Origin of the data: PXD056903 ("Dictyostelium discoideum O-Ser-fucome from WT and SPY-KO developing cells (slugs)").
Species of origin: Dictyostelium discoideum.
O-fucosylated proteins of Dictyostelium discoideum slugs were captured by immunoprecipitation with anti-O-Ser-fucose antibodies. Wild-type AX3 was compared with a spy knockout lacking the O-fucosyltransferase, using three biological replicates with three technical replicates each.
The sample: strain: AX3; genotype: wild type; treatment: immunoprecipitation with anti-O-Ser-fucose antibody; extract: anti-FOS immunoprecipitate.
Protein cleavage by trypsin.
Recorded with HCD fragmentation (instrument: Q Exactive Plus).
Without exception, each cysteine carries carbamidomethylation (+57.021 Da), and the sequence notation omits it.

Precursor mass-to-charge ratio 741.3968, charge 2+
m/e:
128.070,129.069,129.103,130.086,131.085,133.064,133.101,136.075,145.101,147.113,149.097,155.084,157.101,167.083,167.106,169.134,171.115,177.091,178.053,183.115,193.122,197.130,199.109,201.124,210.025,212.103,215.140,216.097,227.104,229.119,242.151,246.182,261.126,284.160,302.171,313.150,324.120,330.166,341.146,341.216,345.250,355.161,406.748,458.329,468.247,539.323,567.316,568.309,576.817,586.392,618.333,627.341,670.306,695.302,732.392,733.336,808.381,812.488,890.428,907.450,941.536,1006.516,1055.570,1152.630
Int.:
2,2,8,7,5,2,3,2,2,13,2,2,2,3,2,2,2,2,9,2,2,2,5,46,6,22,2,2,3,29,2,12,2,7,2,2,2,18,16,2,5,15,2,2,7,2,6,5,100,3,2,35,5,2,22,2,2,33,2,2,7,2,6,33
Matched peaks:
147.113 → y1
246.182 → y2
345.250 → y3
458.329 → y4
586.392 → y5
812.488 → y7
406.748 → y7++
941.536 → y8
1055.570 → y9
1152.630 → y10
576.817 → y10++
627.341 → y11++
229.119 → b2
330.166 → b3
670.306 → b6
129.103 → y1-H2O
130.086 → y1-NH3
568.309 → y10-NH3++
618.333 → y11-H2O++
201.124 → a2
302.171 → a3
732.392 → parent-H2O++
171.115 → TP-CO internal
197.130 → LT-H2O internal
199.109 → TP internal
212.103 → PN internal
215.140 → LT internal
227.104 → EP internal
242.151 → QL internal
313.150 → TPN internal
341.146 → PNE internal
341.216 → QLV internal
355.161 → PEQ internal
468.247 → PEQL internal
567.316 → PEQLV internal
695.302 → PNEPEQ internal
Candidate peptides:
1. DLTPNEPEQLVVK: very high
Modifications: none
Chemical formula: C65H108N16O23
Mass error: +1.2 ppm
Explained intensity: 86%
Backbone bonds with an ion: 10 of 12
Protein match: 26S proteasome non-ATPase regulatory subunit 1 (psmD1, Q54JM5)
Residues: 916-928
Species: Dictyostelium discoideum
Neutral mass: 1480.779 Da